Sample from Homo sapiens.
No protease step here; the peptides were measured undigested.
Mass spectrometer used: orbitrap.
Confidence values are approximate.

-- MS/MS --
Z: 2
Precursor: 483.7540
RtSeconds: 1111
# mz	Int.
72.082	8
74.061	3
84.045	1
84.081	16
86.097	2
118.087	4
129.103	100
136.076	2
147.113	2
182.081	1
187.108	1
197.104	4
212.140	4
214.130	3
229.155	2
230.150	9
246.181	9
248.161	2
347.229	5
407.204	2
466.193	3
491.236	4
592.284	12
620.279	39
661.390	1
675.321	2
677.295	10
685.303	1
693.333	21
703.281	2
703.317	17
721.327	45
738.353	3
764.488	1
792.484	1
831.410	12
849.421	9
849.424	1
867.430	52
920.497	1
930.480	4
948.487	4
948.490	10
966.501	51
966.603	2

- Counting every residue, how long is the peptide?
  It has 9 residues.

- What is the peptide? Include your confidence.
  GRYGGETKV
Reliability: very high, 99%

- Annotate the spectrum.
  [(72.082, "immonium V"), (74.061, "immonium T"), (84.045, "immonium E-H2O"), (84.081, "immonium K-NH3"), (118.087, "y1"), (136.076, "immonium Y"), (197.104, "b2-NH3"), (214.130, "b2"), (229.155, "y2-NH3"), (246.181, "y2"), (347.229, "y3"), (491.236, "b5"), (592.284, "a6"), (620.279, "b6"), (693.333, "a7"), (703.317, "b7-H2O"), (721.327, "b7"), (831.410, "b8-H2O"), (849.421, "b8"), (966.501, "precursor")]

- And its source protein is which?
  Serine/arginine-rich splicing factor 7 (SRSF7, Q16629), residues 5 to 13.